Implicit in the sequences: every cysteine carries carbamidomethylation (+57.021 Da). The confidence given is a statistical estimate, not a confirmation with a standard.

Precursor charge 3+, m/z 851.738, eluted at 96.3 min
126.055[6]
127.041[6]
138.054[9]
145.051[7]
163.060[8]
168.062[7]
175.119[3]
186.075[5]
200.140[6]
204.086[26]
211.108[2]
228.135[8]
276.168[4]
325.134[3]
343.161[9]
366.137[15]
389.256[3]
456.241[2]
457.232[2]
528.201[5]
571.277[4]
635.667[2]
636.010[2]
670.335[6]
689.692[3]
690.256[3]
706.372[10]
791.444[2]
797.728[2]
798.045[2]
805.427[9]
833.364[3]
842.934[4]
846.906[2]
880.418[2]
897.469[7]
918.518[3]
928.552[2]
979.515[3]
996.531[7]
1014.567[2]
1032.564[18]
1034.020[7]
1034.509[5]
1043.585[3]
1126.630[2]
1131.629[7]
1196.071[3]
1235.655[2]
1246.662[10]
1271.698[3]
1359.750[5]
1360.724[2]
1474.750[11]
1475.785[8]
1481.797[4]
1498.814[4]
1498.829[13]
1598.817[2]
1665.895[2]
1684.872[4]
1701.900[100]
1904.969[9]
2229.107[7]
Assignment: NLDLDVNLVN[+1054.3700]ITR (confidence 90%)
Modified residues: an N-glycan of composition HexNAc2Hex4 on N10
Calculated monoisotopic mass: 2552.1851 Da
Measured neutral mass: 2552.192 Da
Order taken from the database: N1-L2, N7-L8
Annotation:
138.054,ox HexNAc fragment
168.062,ox HexNAc-2H2O
175.119,y1
186.075,ox HexNAc-H2O
200.140,a2
204.086,ox HexNAc
211.108,b2-NH3
228.135,b2
276.168,y2
343.161,b3
366.137,ox HexHexNAc
389.256,y3
456.241,b4
457.232,int(LDLD)
528.201,ox Hex2HexNAc
571.277,b5
635.667,Y2^3+
670.335,b6
689.692,Y3^3+
797.728,Y5^3+
897.469,b8
928.552,y8
979.515,b9-NH3
996.531,b9
1034.020,Y3^2+
1043.585,y9
1196.071,Y5^2+
1271.698,y11
1498.829,Y0
1701.900,Y1
1904.969,Y2
2229.107,Y4

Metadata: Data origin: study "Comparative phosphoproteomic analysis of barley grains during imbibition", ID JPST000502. Proteins were cut into peptides with trypsin. The spectra were recorded on TripleTOF 5600.